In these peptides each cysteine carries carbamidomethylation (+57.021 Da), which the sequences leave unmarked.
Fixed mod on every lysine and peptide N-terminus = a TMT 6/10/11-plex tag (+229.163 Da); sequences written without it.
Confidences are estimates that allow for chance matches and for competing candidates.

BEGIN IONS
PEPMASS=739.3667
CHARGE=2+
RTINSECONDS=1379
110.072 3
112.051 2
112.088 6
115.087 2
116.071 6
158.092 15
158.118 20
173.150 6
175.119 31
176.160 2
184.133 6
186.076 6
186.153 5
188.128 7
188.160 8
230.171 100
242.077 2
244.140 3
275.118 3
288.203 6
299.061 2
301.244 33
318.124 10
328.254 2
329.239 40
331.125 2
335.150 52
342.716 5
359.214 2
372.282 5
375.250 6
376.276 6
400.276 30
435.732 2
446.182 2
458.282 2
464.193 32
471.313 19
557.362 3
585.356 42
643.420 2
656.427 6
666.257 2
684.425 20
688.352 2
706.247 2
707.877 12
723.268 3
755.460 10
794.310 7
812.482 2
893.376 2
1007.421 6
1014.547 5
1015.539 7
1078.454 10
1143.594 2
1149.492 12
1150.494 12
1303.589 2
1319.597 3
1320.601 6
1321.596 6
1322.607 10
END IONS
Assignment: VAANVAGSDECR
Estimated confidence: very high, 99%
Not ruled out: none
Modifications: only the fixed ones; Formula: C56[13C]4H101N18[15N]O22S; Calculated monoisotopic mass: 1476.7194 Da; Bonds covered: 10 of 11; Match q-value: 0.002; Source protein: Titin (Ttn, A2ASS6); Residues: 6761-6772; Observed mass: 1476.719 Da; Specificity: one end was not made by the enzyme
Fragment annotation:
imm R-NH3 112.088
y1-NH3 158.092
y1 175.119
intact tag 230.171
a1 301.244
y2-NH3 318.124
b1 329.239
int(AGSD) 331.125
y2 335.150
a2 372.282
b2 400.276
y3-H2O 446.182
y3 464.193
b3 471.313
a4 557.362
b4 585.356
a5 656.427
y5 666.257
b5 684.425
y6-NH3 706.247
y6 723.268
b6 755.460
y7 794.310
b7 812.482
y8 893.376
y9 1007.421
b9 1014.547
y10 1078.454
b10 1143.594
y11 1149.492
y11 isotope 1150.494

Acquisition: The specimen is from Mus musculus. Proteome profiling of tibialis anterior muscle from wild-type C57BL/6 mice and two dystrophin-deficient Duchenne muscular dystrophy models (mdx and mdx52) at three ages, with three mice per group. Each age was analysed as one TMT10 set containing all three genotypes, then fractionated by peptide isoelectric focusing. The sample: strain: C57BL/6 background; material: tibialis anterior muscle; health: mixed: healthy and Duchenne muscular dystrophy models; time: 80 weeks of age; multiplexed genotypes: wild type, mdx, mdx52 (3 mice each); fraction: IEF fraction 38. The digesting enzyme was trypsin. Precursors were fragmented using HCD; instrument: Q Exactive.